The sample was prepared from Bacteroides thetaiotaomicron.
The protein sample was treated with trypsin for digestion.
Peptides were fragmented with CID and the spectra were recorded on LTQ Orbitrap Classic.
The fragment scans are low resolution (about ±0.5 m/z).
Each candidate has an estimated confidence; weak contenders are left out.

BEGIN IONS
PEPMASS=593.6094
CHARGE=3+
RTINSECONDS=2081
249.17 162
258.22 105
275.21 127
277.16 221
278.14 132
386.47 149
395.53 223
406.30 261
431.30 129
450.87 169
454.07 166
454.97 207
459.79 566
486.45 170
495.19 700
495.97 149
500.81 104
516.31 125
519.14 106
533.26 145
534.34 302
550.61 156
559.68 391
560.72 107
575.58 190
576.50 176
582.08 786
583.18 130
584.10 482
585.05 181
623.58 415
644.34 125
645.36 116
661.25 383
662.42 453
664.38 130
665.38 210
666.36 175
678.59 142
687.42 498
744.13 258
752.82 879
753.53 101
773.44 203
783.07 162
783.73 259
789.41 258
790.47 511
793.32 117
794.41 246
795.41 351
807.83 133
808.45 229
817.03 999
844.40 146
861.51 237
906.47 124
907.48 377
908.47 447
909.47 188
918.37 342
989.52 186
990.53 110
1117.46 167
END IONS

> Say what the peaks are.
258.22: b2
275.21: y2
406.30: y3
431.30: y7(2+)
450.87: b7-H2O(2+)
459.79: b7(2+)
486.45: b8-H2O(2+)
495.19: b8(2+)
516.31: b4-NH3 or y4-H2O
533.26: b4
534.34: y4
559.68: b9(2+) or y9(2+)
623.58: b10(2+)
644.34: b5-NH3 or y5-H2O
661.25: b5
662.42: y5
678.59: b11-H2O(2+)
687.42: b11(2+)
744.13: b12-H2O(2+)
752.82: b12(2+)
773.44: y6-NH3
789.41: b6
790.47: y6
817.03: b13(2+)
861.51: y7
918.37: b7
989.52: b8
1117.46: b9

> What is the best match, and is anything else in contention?
QEQFQQEAQQQMQK
Estimated confidence: 0.99

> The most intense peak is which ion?
Ion b13(2+) is the peak at m/z 817.03: the first 13 residues (QEQFQQEAQQQMQ), charge 2+.

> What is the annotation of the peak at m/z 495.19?
It is b8(2+) at m/z 495.19: the first 8 residues (QEQFQQEA), charge 2+.